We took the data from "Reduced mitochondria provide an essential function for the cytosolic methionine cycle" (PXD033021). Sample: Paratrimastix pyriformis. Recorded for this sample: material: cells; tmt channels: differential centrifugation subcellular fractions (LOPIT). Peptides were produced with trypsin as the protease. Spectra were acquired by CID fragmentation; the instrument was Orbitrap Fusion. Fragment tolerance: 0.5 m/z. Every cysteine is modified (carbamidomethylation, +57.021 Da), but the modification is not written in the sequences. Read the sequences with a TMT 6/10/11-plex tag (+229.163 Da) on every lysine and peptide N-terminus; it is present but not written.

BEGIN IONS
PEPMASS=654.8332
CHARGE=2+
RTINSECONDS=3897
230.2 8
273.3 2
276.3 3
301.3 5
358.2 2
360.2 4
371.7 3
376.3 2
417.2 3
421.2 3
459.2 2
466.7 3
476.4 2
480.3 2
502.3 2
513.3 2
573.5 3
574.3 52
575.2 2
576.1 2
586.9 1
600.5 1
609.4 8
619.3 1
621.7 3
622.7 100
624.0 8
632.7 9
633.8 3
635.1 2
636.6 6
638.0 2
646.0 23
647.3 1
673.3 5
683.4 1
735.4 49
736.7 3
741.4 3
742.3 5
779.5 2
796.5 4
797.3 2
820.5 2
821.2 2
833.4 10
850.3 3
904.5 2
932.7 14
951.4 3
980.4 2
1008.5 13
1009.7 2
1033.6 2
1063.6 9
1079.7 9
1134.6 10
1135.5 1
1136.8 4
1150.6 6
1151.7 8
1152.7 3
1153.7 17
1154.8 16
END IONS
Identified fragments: y4+ at 476.4, y6+ at 735.4, y8+ at 951.4, y9+ at 1008.5, b1+ at 301.3, b2+ at 358.2, b4+ at 574.3, b5+ at 673.3, b6+ at 833.4, b7+ at 932.7, b8+ at 1063.6, b9+ at 1134.6, y3-NH3+ at 360.2, a1+ at 273.3, a7+ at 904.5, precursor-H2O++ at 646.0, b4+ isotope at 575.2, y9+ isotope at 1009.7, b9+ isotope at 1135.5
Likeliest peptide: AGTDVCVMAR 0.99
Mods: only the fixed ones | Calculated mass: 1307.6529 Da | Mass error: -0.8 ppm | Explained intensity: 44% | Bonds covered: 8 of 9 | Source protein: RING3 protein (PAPYR_8062, A0ABQ8UEW8) | Taxon: Paratrimastix pyriformis | Observed mass: 1307.652 Da | Residues whose order the peaks leave open: T3-D4